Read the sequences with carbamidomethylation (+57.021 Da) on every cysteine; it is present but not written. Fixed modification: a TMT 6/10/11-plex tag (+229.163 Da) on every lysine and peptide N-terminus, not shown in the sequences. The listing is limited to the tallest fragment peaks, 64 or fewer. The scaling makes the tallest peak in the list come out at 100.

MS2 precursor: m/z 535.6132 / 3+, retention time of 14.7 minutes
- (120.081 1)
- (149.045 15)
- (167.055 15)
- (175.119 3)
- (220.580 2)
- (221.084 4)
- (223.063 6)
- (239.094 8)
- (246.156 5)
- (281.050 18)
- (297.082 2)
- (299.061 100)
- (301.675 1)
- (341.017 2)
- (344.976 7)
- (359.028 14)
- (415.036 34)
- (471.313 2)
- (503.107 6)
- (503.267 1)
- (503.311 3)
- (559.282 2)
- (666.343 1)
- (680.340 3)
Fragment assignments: 175.119 = y1 | 246.156 = y2 | 559.282 = y5 | 301.675 = b3^2 | 680.340 = b10^2 | 120.081 = Imm-F
Candidate sequences:
#1 ESRPEAFPSEAR | very likely, 90%
Chemical formula: C66[13C]4H110N19[15N]O23
Monoisotopic mass: 1603.8157 Da
Precursor mass error: +1.3 ppm
Explained intensity: 6%

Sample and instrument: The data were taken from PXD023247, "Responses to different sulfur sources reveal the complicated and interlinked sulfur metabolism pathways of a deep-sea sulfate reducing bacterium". Sample: Oceanidesulfovibrio marinus. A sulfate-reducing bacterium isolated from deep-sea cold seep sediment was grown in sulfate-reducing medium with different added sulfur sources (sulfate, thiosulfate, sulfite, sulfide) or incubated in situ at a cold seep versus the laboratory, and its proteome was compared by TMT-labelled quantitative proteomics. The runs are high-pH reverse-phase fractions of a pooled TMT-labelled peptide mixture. The sample: run type: fraction series; strain: CS1; material: cells. Peptides were generated by digestion with trypsin. The measurements used Q Exactive Plus as the mass spectrometer and HCD for fragmentation.